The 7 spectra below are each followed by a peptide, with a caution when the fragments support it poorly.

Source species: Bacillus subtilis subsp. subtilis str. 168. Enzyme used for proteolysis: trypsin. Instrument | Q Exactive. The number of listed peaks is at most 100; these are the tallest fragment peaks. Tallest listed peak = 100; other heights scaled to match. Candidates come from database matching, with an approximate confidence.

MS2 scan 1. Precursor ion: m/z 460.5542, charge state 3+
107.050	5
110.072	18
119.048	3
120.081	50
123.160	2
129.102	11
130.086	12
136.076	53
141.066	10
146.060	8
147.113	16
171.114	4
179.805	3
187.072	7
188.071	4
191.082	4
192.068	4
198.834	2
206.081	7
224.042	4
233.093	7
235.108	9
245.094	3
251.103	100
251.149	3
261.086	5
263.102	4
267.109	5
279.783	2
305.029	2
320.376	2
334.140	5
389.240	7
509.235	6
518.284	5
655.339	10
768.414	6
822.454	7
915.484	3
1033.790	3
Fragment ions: no ion series assigned
Proposed peptide: no reliable match

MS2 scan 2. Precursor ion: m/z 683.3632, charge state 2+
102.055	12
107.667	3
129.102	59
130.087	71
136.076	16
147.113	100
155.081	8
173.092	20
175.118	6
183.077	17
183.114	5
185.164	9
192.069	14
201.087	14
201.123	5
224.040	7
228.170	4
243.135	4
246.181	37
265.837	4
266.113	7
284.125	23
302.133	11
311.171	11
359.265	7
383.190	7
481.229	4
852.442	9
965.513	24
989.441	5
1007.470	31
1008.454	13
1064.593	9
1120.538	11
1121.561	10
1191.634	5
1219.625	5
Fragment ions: 147.11 is y1 | 130.09 is y1-NH3 | 129.10 is y1-H2O | 246.18 is y2 | 1007.47 is b9 | 965.51 is y8 | 284.13 is b3-H2O | 173.09 is a2 | 183.08 is b2-H2O | 201.09 is b2 | 102.06 is a1 | 1120.54 is b10 | 302.13 is b3 | 852.44 is y7 | 1064.59 is y9 | 359.27 is y3 | 383.19 is b4-H2O | 989.44 is b9-H2O | 1219.63 is b11 | 201.12 is int. TV | 183.11 is int. TV-H2O | 228.17 is y2-H2O
Proposed peptide: EATVLELNDLVK, carrying a sodium ion in place of a proton (+21.982 Da) at an undetermined site
How sure: probable

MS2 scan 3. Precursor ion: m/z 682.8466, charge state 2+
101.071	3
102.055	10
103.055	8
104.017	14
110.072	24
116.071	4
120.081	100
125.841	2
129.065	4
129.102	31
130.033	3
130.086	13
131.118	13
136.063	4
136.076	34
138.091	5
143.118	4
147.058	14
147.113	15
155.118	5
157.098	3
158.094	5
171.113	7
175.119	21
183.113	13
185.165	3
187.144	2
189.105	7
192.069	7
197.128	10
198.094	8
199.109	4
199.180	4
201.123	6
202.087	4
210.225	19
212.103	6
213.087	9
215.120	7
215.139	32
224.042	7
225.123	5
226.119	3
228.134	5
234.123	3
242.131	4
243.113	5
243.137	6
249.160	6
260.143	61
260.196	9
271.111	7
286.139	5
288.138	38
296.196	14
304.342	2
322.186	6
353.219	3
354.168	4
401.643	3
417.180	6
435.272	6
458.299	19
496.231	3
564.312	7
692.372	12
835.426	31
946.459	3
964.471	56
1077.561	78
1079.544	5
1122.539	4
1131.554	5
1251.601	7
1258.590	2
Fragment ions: 120.08 is imm F | 1077.56 is y8 | 260.14 is a2 | 964.47 is y7 | 288.14 is b2 | 835.43 is y6 | 175.12 is y1 | 692.37 is y5 | 102.06 is imm E | 564.31 is y4 | 1251.60 is y9 | 417.18 is int. C[+71.0371]LE | 322.19 is y2 | 435.27 is y3 | 158.09 is y1-NH3 | 946.46 is y7-H2O | 101.07 is imm Q
Proposed peptide: LC[+71.0371]LEE[+14.0157]QEIFR
How sure: possible

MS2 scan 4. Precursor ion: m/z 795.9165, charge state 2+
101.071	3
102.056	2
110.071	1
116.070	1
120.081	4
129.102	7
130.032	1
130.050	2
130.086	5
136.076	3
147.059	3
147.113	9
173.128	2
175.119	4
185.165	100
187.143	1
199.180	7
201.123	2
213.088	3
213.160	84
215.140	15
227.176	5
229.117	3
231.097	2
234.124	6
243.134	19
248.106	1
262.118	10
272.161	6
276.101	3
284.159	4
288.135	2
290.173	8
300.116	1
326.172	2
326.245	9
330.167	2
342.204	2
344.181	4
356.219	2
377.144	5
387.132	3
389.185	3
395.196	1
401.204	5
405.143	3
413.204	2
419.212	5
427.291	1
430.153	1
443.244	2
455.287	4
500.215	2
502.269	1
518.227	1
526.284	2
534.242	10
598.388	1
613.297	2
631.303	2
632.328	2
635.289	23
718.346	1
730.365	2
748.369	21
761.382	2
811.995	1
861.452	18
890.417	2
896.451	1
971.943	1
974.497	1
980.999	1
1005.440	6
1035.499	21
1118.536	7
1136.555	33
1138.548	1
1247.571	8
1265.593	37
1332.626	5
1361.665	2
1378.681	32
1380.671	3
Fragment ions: 185.17 is a2 | 213.16 is b2 | 1265.59 is y10 | 1136.56 is y9 | 1378.68 is y11 | 635.29 is y5 | 1035.50 is y8 | 748.37 is y6 | 243.13 is int. IE | 861.45 is y7 | 215.14 is int. LT | 534.24 is y4 | 326.25 is b3 | 147.11 is y1 | 1247.57 is y10-H2O | 290.17 is y2 | 129.10 is y1-H2O | 199.18 is int. II-CO | 1118.54 is y9-H2O | 272.16 is y2-H2O | 401.20 is y3-H2O | 419.21 is y3 | 227.18 is int. II | 130.09 is y1-NH3 | 455.29 is b4 | 344.18 is int. IET | 276.10 is int. TC[+71.0371] | 389.19 is int. TC[+71.0371]L | 405.14 is int. ETC[+71.0371] | 213.09 is int. ET-H2O | 387.13 is int. ETC[+71.0371]-H2O | 1361.67 is y11-NH3 | 326.17 is int. IET-H2O | 288.14 is int. C[+71.0371]L | 231.10 is int. ET | 102.06 is imm E | 330.17 is int. LTD | 356.22 is int. IIE | 730.37 is y6-H2O | 518.23 is int. IETC[+71.0371] | 427.29 is a4 | 502.27 is int. TC[+71.0371]LL | 187.14 is int. LT-CO | 248.11 is int. TC[+71.0371]-CO
Proposed peptide: VIIETC[+71.0371]LLTDEE[+14.0157]K
How sure: possible

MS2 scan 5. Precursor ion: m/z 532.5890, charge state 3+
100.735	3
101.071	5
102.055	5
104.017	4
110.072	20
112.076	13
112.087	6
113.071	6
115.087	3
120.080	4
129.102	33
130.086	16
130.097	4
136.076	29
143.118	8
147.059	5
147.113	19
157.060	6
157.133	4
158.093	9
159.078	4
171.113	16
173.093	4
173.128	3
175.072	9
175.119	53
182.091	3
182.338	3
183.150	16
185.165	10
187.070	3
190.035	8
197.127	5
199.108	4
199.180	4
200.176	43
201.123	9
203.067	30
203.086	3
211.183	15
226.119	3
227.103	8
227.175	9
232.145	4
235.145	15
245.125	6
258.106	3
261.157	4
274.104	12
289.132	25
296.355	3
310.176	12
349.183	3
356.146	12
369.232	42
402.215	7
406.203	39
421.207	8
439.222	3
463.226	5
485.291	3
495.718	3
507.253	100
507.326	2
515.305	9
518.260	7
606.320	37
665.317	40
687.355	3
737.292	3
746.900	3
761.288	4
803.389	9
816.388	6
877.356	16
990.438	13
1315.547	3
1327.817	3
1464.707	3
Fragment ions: 507.25 is y5 | 175.12 is y1 | 406.20 is y4 | 606.32 is y6 | 877.36 is b7 | 990.44 is b8 | 158.09 is y1-NH3 | 112.09 is imm R-NH3 | 245.13 is y2-NH3 | 102.06 is imm E | 101.07 is imm Q | 349.18 is y3 | 1464.71 is y13 | 495.72 is b8++
Proposed peptide: MEQN[+0.9840]KC[+71.0371]ALVTGSSR
How sure: likely
Also possible: MEQ[+0.9840]NKC[+71.0371]ALVTGSSR [unlikely]
The fragments leave the site open.

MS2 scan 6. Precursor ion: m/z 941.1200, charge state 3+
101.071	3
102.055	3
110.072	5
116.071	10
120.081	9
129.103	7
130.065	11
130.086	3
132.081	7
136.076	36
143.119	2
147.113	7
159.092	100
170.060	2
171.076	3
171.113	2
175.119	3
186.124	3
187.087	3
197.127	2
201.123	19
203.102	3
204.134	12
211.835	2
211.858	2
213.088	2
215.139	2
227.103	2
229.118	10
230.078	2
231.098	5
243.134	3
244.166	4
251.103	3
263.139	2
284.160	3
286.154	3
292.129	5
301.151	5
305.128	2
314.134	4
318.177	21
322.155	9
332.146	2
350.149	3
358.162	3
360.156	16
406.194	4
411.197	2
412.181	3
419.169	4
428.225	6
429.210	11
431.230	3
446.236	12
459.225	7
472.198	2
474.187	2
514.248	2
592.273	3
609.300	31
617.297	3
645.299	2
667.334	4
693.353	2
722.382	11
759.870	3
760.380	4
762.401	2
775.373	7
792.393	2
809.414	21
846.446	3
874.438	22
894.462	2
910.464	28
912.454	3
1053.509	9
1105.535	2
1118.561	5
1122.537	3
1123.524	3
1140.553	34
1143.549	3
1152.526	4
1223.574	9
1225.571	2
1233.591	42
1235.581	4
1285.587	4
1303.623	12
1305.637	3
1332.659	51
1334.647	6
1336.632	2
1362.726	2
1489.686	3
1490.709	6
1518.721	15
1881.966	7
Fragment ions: 159.09 is imm W | 1332.66 is b11 | 1233.59 is b10 | 136.08 is imm Y | 1140.55 is y10 | 609.30 is y5 | 910.46 is y8 | 874.44 is b7 | 809.41 is y7 | 318.18 is y3 | 201.12 is a2 | 360.16 is int. PFD | 1518.72 is b12 | 446.24 is y4 | 204.13 is y2 | 1303.62 is y11 | 722.38 is y6 | 429.21 is y4-NH3 | 229.12 is b2 | 120.08 is imm F | 322.16 is int. WY-CO | 147.11 is y1 | 775.37 is b6 | 459.23 is int. VPFD | 129.10 is y1-H2O | 428.23 is y4-H2O | 1118.56 is b9 | 292.13 is int. YQ | 301.15 is y3-NH3 | 231.10 is int. SE[Methyl] | 314.13 is int. SE[Methyl]T-H2O | 846.45 is a7 | 186.12 is y2-H2O | 617.30 is b10++ | 251.10 is int. YS | 358.16 is b3 | 102.06 is imm E | 592.27 is y5-NH3 | 1122.54 is y10-H2O | 350.15 is int. WY | 1123.52 is y10-NH3 | 130.09 is y1-NH3 | 286.15 is int. VW | 759.87 is b12++ | 243.13 is int. LE | 203.10 is int. SE[Methyl]-CO | 1489.69 is y12 | 101.07 is imm Q | 332.15 is int. SE[Methyl]T | 472.20 is b4 | 645.30 is int. PFDVW | 215.14 is int. LE-CO | 792.39 is y7-NH3 | 213.09 is int. SE[Methyl]-H2O | 197.13 is int. VP
Proposed peptide: DLENFRVPFDVWYSE[Methyl]TSLYQNGK
How sure: probable
Mods: methylation on E15
Calculated monoisotopic mass: 2820.3395 Da
Precursor mass error: -0.5 ppm
Bond coverage: 18 of 22

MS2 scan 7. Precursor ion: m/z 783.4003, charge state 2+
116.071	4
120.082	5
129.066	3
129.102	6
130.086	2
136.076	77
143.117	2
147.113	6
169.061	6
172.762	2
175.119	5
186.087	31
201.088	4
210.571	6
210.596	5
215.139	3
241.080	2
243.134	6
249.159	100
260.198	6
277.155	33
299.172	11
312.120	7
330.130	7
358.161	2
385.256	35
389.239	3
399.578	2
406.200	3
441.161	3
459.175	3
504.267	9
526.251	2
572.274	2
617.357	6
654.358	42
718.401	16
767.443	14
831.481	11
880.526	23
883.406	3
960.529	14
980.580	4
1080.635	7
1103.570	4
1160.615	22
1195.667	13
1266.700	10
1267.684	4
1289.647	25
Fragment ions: 249.16 is a2 | 136.08 is imm Y | 277.16 is b2 | 1289.65 is y11 | 1160.62 is y10 | 718.40 is y6 | 960.53 is y8 | 831.48 is y7 | 504.27 is y4 | 312.12 is int. EGE[Methyl]-H2O | 330.13 is int. EGE[Methyl] | 147.11 is y1 | 260.20 is y2 | 129.10 is y1-H2O | 617.36 is y5 | 243.13 is int. LE | 1103.57 is y9 | 201.09 is int. GE[Methyl] | 406.20 is b3 | 389.24 is y3 | 215.14 is int. IT | 459.18 is int. EGE[Methyl]E | 130.09 is y1-NH3 | 358.16 is int. IDE
Proposed peptide: YLEGE[Methyl]EITIDELK
How sure: probable
Mods: methylation on E5
Calculated monoisotopic mass: 1564.7872 Da
Precursor mass error: -0.7 ppm
Bond coverage: 11 of 12